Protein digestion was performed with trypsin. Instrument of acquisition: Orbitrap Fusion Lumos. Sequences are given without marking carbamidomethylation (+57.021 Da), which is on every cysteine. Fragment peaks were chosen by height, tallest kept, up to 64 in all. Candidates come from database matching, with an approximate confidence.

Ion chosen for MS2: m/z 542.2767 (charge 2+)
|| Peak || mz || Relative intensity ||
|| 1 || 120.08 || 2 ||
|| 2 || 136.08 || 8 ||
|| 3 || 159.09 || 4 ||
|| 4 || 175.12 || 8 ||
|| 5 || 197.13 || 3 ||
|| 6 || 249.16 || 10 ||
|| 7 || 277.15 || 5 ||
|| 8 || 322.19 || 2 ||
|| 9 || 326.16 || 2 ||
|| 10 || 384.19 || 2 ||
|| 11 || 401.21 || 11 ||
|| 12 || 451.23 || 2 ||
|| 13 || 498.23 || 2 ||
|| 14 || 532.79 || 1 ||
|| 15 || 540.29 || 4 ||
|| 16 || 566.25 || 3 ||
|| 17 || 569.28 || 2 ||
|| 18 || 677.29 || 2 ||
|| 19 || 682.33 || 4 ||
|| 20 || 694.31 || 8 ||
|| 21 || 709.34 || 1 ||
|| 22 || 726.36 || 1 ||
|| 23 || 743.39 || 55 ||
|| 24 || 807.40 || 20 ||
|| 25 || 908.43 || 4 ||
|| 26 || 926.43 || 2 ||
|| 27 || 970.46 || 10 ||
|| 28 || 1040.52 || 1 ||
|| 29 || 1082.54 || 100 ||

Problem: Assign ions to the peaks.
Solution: 175.12 y1, 322.19 y2, 451.23 y3, 566.25 y4, 694.31 y5, 807.40 y6, 970.46 y7, 277.15 b2, 677.29 y5-17, 249.16 a2, 120.08 immonium F, 136.08 immonium Y

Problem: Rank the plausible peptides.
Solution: IYLQDEFR
Conf.: high, 99%

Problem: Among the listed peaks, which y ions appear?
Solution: y1, y2, y3, y4, y5, y6 and y7.